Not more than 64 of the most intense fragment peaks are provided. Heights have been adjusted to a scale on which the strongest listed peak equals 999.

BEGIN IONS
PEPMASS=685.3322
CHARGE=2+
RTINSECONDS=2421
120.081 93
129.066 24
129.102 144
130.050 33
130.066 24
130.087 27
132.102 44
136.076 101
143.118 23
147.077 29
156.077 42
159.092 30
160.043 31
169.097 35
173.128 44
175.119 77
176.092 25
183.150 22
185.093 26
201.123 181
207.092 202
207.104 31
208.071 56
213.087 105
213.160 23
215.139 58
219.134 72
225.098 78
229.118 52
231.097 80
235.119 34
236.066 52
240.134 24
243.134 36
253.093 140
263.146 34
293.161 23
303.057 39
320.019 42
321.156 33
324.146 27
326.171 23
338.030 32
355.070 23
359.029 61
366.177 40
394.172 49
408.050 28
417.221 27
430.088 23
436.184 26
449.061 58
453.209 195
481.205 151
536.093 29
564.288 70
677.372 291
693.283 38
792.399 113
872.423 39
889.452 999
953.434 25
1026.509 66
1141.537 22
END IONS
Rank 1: DLDHPDLFQNR
Conf.: 0.99
Close rivals: -
Mods: none; Formula: C59H88N18O20; Calculated mass: 1368.6422 Da; Matched intensity: 61%; Backbone bonds with an ion: 8 of 10; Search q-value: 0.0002; From protein: Secretogranin-2 (SCG2, P13521); Location: 398-408; Order not fixed by the main ion series: D1-L2, Q9-N10
Marked peaks: y1 = 175.119 | y3 = 417.221 | y4 = 564.288 | y5 = 677.372 | y6 = 792.399 | y7 = 889.452 | y8 = 1026.509 | y9 = 1141.537 | b2 = 229.118 | b4 = 481.205 | b6 = 693.283 | b8 = 953.434 | y7-NH3 = 872.423 | a2 = 201.123 | a4 = 453.209 | PD-CO internal = 185.093 | PD internal = 213.087 | DH-CO internal = 225.098 | HP internal = 235.119 | DH internal = 253.093 | PDL internal = 326.171 | LDH internal = 366.177 | immonium F = 120.081

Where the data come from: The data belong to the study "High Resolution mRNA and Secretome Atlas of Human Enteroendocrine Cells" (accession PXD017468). Sample from Homo sapiens. Sample conditions: material: organoid conditioned medium; treatment: forskolin; dose: 10 µM; time: 24 h secretion after 5 days differentiation; extract: 10 kDa filtrate, endogenous peptides. The peptides result from digestion with trypsin. Mass spectrometer Q Exactive HF, fragmentation HCD.